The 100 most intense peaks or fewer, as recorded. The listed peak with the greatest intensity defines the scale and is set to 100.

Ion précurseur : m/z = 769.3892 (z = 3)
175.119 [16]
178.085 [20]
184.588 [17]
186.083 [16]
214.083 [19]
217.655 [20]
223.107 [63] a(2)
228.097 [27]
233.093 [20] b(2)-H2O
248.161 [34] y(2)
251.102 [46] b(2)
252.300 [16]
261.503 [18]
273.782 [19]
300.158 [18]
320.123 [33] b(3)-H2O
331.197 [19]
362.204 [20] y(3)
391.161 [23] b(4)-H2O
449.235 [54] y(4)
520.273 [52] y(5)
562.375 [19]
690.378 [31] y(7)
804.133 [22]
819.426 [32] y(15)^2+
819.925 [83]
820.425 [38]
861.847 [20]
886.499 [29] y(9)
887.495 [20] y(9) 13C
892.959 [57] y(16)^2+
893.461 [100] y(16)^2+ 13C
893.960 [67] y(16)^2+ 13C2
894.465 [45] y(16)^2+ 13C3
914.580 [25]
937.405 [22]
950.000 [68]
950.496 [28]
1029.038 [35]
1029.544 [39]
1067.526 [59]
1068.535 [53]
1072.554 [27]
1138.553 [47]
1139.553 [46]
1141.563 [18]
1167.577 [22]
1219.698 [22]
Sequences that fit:
1) YSSALFGYNNRFPVAVASNTK [90%]
Modified residues: none; Elemental formula: C105H156N28O31; Calculated mass: 2305.1491 Da; Backbone bonds with an ion: 9 of 20; From protein: Uncharacterized protein (Fjoh_0601, A5FMD1); Protein positions: 1761-1781

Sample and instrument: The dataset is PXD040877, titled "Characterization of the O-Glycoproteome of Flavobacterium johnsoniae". Organism of origin: Flavobacterium johnsoniae UW101. enzyme=trypsin. The data come from Orbitrap Fusion Lumos.